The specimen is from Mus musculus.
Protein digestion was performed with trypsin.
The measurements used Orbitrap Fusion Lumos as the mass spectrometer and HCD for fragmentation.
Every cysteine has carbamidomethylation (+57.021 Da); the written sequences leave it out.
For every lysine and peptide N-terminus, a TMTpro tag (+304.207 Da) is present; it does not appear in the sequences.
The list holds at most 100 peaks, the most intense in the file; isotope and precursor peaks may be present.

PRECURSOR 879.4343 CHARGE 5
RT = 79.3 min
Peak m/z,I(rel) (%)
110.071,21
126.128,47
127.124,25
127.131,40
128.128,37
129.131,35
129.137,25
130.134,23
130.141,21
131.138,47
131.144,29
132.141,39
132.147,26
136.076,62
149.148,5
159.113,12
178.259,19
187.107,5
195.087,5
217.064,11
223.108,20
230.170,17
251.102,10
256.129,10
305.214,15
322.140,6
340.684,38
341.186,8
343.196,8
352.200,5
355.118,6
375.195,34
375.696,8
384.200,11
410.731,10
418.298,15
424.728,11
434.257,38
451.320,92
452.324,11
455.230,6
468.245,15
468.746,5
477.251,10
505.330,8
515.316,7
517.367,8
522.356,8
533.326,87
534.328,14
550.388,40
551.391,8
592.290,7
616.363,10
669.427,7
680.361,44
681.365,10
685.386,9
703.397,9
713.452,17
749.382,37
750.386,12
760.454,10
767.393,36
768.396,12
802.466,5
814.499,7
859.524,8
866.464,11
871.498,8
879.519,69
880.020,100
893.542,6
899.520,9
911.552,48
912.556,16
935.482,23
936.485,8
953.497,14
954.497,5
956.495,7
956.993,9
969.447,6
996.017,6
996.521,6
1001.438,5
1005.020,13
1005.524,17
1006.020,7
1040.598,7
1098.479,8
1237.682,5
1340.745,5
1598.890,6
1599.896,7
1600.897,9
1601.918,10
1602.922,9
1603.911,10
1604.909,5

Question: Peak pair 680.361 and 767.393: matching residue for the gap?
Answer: Peak-to-peak difference 87.032; matches serine (S), residue mass 87.032.

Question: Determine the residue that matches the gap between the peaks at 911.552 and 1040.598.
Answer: Measured gap 129.046 versus residue mass 129.043: a match to glutamate (E).

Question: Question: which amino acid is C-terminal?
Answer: Lysine, written K.

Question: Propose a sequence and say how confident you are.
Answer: EVM[Oxidation]SVSYASTNLEWLHGCPPPYHTFEEPTYVK
Posterior probability: 0.99

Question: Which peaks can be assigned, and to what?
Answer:
| m/z | ion |
|---|---|
| 451.320 | y1 |
| 550.388 | y2 |
| 713.452 | y3 |
| 814.499 | y4 |
| 911.552 | y5 |
| 1040.598 | y6 |
| 956.495 | y13++ |
| 1005.020 | y14++ |
| 434.257 | b1 |
| 533.326 | b2 |
| 680.361 | b3 |
| 767.393 | b4 |
| 866.464 | b5 |
| 953.497 | b6 |
| 893.542 | y5-H2O |
| 996.017 | y14-H2O++ |
| 515.316 | b2-H2O |
| 616.363 | b3-CH4SO |
| 703.397 | b4-CH4SO |
| 749.382 | b4-H2O |
| 802.466 | b5-CH4SO |
| 935.482 | b6-H2O |
| 505.330 | a2 |
| 159.113 | internal SV-CO |
| 187.107 | internal SV |
| 195.087 | internal HG |
| 223.108 | internal SY-CO |
| 251.102 | internal SY |
| 322.140 | internal SYA |
| 355.118 | internal HGC |
| 455.230 | internal PPPY |
| 592.290 | internal PPPYH |
| 110.071 | imm(H) |
| 136.076 | imm(Y) |
| 305.214 | cleaved tag |
| 126.128 | tag reporter |
| 127.124 | tag reporter |
| 127.131 | tag reporter |
| 128.128 | tag reporter |
| 129.131 | tag reporter |
| 129.137 | tag reporter |
| 130.134 | tag reporter |
| 130.141 | tag reporter |
| 131.138 | tag reporter |
| 131.144 | tag reporter |
| 132.141 | tag reporter |
| 132.147 | tag reporter |
| 452.324 | y1 isotope |
| 534.328 | b2 isotope |
| 551.391 | y2 isotope |
| 681.365 | b3 isotope |
| 750.386 | b4-H2O isotope |
| 768.396 | b4 isotope |
| 912.556 | y5 isotope |
| 936.485 | b6-H2O isotope |
| 954.497 | b6 isotope |
| 956.993 | y13++ isotope |
| 996.521 | y14-H2O++ isotope |
| 1005.524 | y14++ isotope |
| 1006.020 | y14++ 2nd isotope |

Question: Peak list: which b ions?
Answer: b1, b2, b3, b4, b5 and b6.

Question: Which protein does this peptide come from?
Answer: Cytochrome c oxidase subunit 1 (Mtco1, P00397), residues 481 to 512; it is shared, with other genes numbering 3.

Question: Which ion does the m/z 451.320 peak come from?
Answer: Assignment for m/z 451.320: y1, i.e. the last residue (K), charge 1+.